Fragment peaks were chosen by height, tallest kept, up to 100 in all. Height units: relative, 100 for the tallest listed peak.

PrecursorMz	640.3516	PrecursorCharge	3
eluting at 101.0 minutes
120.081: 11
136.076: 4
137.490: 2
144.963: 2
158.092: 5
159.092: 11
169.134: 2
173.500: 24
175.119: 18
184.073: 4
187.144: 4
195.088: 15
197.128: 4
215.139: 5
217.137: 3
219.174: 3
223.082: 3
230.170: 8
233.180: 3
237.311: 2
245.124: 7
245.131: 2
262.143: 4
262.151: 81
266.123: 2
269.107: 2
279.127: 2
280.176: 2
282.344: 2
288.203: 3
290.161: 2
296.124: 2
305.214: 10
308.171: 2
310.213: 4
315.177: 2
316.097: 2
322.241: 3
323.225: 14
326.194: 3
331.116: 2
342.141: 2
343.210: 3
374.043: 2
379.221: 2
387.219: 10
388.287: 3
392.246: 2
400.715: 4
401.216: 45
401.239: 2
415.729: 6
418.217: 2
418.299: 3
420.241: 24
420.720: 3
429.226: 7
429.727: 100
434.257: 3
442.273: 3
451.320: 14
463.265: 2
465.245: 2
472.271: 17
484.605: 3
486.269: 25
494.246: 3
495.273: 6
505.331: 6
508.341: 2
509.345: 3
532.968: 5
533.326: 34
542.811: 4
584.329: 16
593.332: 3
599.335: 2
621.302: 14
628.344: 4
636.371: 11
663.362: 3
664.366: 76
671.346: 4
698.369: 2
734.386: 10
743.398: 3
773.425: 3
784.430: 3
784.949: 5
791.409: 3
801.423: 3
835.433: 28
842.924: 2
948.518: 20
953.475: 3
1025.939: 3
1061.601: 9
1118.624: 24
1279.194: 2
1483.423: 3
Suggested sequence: [TMTpro]-DLMHGLITLMLDSR
Match confidence: 0.99
Calculated monoisotopic mass: 1918.0341 Da
Bonds covered: 11 of 13
Protein: Cytoskeleton-associated protein 5 (Ckap5, A0A8I6ALB1)
Protein positions: 1649-1662
Protein's organism: Rattus norvegicus
Stretches of unproven order: M10-D12
Peaks accounted for: 429.73 [b5(2+)] | 262.15 [y2] | 664.37 [b3] | 401.22 [b4(2+)] | 533.33 [b2] | 835.43 [y7] | 486.27 [b6(2+)] | 420.24 [b1] | 1118.62 [y10] | 948.52 [y8] | 175.12 [y1] | 584.33 [b8-H2O(2+)] | 195.09 [int. HG] | 621.30 [y5] | 636.37 [a3] | 305.21 [cleaved tag] | 734.39 [y6] | 1061.60 [y9] | 245.12 [y2-NH3] | 505.33 [a2] | 158.09 [y1-NH3] | 215.14 [int. IT] | 628.34 [y11(2+)] | 542.81 [b7(2+)] | 187.14 [int. IT-CO] | 197.13 [int. IT-H2O] | 773.43 [a4] | 801.42 [b4] | 593.33 [b8(2+)] | 420.72 [b5-H2O(2+)] | 217.14 [int. LM-CO] | 418.22 [y7(2+)] | 308.17 [int. HGL] | 269.11 [int. MH] | 392.25 [a1] | 245.13 [int. LM]

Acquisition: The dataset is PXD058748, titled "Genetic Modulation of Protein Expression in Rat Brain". Sample: Rattus norvegicus. Sample details: material: whole brain. Digestion of the proteins employed trypsin. Spectra were acquired by HCD fragmentation; the instrument was Orbitrap Fusion.